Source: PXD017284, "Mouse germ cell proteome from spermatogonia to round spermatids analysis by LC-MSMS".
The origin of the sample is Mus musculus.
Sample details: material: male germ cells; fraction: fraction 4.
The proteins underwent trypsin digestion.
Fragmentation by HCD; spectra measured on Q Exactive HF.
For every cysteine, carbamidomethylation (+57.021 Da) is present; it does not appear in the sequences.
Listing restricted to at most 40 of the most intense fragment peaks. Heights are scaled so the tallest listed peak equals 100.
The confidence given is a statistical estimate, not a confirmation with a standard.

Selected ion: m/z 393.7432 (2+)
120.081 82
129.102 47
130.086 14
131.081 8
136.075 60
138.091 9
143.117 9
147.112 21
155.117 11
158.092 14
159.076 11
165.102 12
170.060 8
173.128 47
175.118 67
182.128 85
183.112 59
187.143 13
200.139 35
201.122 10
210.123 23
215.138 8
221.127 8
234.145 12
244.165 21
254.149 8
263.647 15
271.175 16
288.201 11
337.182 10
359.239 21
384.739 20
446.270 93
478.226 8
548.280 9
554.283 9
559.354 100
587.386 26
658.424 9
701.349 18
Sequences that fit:
  QVLSALR [99%]
Calculated mass: 785.4759 Da
Share of listed intensity explained: 38%
Bonds covered: 6 of 6
Protein: Armadillo repeat-containing protein 6 (Armc6, Q8BNU0)
Protein positions: 313-319
Precursor neutral mass: 785.472 Da
Order not shown by the fragments: none
Fragment annotation:
mz,ion
158.092,y1-NH3
175.118,y1
200.139,a2
210.123,b2-H2O
271.175,y2-NH3
288.201,y2
359.239,y3
384.739,parent-H2O 2+
446.270,y4
559.354,y5
658.424,y6